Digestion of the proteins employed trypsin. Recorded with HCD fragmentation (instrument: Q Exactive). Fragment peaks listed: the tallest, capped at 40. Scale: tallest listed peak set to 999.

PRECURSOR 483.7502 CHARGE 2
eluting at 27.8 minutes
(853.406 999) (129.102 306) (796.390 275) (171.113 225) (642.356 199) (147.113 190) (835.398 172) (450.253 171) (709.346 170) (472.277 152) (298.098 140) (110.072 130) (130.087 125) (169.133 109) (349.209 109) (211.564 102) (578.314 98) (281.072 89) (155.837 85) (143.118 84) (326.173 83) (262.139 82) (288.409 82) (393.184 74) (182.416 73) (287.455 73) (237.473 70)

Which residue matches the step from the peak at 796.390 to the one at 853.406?
It works out to 57.016, which fits glycine (G) (residue mass 57.021).

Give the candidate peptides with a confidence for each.
IGSMQTTTK (confident, 99%)

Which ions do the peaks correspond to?
147.113 [y1] | 349.209 [y3] | 450.253 [y4] | 578.314 [y5] | 709.346 [y6] | 796.390 [y7] | 853.406 [y8] | 171.113 [b2] | 129.102 [y1-18] | 130.087 [y1-17] | 835.398 [y8-18] | 143.118 [a2]

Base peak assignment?
The peak at m/z 853.406 is the ion y8, which here means the last 8 residues (GSMQTTTK), charge 1+.